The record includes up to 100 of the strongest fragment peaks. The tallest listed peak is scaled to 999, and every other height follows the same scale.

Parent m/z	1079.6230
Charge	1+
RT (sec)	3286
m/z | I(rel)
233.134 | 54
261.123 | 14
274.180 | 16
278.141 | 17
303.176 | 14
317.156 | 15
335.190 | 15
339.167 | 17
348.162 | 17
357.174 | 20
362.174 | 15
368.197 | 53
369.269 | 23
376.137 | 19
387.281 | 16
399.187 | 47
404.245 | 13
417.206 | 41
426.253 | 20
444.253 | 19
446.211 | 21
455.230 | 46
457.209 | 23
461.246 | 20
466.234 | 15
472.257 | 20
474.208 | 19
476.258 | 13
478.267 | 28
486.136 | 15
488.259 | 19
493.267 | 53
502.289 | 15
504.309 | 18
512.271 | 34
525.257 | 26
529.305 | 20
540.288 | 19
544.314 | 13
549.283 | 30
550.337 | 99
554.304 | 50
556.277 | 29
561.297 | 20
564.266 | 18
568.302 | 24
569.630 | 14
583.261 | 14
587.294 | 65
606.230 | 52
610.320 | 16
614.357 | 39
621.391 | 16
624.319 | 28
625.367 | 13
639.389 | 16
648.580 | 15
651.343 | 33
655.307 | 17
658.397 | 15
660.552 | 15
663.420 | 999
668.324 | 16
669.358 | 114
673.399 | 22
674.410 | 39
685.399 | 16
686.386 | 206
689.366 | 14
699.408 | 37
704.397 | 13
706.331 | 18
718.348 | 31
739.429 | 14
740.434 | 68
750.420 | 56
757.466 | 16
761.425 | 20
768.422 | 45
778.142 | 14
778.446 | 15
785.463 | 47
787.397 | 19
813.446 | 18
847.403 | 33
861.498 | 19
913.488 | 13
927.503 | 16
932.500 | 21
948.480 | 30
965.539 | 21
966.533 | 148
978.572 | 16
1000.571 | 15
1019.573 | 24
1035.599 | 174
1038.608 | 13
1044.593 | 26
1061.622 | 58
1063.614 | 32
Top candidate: TLSDLRVYL
Estimated confidence: 0.99
Mods: none
Elemental formula: C49H82N12O15
Calculated monoisotopic mass: 1078.6023 Da
Share of listed intensity explained: 45%
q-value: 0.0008
Organism: Homo sapiens
Order not shown by the fragments: L2-S3, Y8-L9
Peak labels: 274.18 [a3], 399.19 [b4-H2O], 417.21 [b4], 472.26 [internal-SDLR], 512.27 [b5-H2O], 550.34 [y4], 658.40 [a6], 663.42 [y5], 669.36 [b6-NH3], 686.39 [b6], 757.47 [a7], 761.43 [y6-NH3], 768.42 [b7-NH3], 778.45 [y6], 785.46 [b7], 978.57 [y8], 1061.62 [prec-H2O]

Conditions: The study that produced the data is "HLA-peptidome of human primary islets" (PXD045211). Sample source (organism): Homo sapiens. Sample details: material: pancreatic islets; clinical group: non-diabetic donor; treatment: none (untreated); extract: HLA class I-bound peptides (W6/32 immunoprecipitation). Undigested sample; no protease applied. Instrument: timsTOF SCP.